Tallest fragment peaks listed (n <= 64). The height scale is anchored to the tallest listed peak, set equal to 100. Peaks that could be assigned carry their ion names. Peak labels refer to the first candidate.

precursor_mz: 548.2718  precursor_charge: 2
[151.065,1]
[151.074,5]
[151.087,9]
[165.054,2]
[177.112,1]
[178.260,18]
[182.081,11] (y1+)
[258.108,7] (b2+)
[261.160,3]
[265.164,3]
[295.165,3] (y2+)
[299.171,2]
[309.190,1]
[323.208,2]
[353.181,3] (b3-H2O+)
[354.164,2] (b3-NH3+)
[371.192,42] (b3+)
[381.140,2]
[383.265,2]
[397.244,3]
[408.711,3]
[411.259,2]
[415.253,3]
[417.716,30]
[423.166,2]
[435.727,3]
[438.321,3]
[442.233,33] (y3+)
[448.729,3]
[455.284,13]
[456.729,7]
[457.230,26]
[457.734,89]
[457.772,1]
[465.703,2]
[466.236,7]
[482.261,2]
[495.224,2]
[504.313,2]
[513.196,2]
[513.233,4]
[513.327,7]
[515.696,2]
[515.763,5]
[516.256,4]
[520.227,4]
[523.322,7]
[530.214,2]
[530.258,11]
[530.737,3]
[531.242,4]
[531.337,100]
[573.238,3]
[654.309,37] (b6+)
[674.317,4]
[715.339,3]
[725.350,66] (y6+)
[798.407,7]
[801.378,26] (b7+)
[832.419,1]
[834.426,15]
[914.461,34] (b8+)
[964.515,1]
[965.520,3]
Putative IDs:
* QEIPGEFIY (almost certain)
Elemental formula: C52H74N10O16
Calculated mass: 1094.5284 Da
Precursor error: +0.6 ppm
Share of listed intensity explained: 37%
Cleavages seen: 5 of 8
From protein: Serine/threonine-protein kinase 17A (STK17A, Q9UEE5)
Species: Homo sapiens
Residues the ladder does not order: Q1-E2, P4-E6

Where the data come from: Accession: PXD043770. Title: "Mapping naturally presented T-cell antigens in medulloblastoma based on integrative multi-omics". Sample source (organism): Homo sapiens. Tissue lysed in CHAPS buffer; HLA-I (W6/32) and HLA-II (Tü39/L243) immunoaffinity purification, TFA elution, ultrafiltration; some ZipTip C18 desalted, others direct injection; label-free DDA on Orbitrap Fusion Lumos. Experimental condition: material: brain tumor tissue; clinical group: medulloblastoma; extract: HLA class I immunoprecipitation (W6/32). The peptides were analyzed without enzymatic digestion. Data were collected with CID fragmentation on Orbitrap Fusion Lumos.